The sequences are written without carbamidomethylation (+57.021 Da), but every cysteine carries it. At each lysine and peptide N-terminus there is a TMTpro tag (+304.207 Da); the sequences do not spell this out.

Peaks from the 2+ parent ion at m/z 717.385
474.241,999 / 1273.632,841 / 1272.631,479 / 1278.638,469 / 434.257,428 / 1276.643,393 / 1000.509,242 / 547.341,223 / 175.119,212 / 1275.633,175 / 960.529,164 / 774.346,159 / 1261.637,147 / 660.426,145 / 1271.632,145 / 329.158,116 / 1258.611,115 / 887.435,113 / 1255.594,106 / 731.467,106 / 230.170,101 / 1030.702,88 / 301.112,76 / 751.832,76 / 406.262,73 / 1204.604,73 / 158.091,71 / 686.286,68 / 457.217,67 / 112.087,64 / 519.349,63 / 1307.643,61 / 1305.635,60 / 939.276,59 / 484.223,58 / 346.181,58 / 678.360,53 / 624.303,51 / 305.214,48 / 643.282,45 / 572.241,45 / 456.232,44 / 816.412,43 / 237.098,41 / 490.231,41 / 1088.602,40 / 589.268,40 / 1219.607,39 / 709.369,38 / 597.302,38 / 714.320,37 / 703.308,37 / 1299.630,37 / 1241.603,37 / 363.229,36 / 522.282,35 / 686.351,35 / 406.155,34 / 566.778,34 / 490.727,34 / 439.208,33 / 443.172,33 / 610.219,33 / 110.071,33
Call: EIIANDQGNR
Match probability: 0.85
Runners-up: EILANDQGNR [0.15]
Leucine and isoleucine cannot be told apart here.
Modifications: only the fixed ones | Formula: C53[13C]7H101N17[15N]2O21 | Intensity explained: 46% | Cleavage: one end was not made by the enzyme | Order taken from the database: G8-N9
Fragment annotation (best match):
474.241 → y4
434.257 → b1
1000.509 → y9
547.341 → b2
175.119 → y1
960.529 → b6
774.346 → y7
660.426 → b3
329.158 → y3-NH3
887.435 → y8
731.467 → b4
301.112 → AND internal
406.262 → a1
158.091 → y1-NH3
686.286 → y6-NH3
457.217 → y4-NH3
112.087 → imm(R-NH3)
519.349 → a2
346.181 → y3
305.214 → cleaved tag
572.241 → y5-NH3
456.232 → y4-H2O
1088.602 → b7
589.268 → y5
703.308 → y6

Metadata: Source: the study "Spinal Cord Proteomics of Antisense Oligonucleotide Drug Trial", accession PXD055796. Sample: Homo sapiens. The enzyme used for digestion was trypsin. Which instrument and fragmentation? Orbitrap Astral and HCD.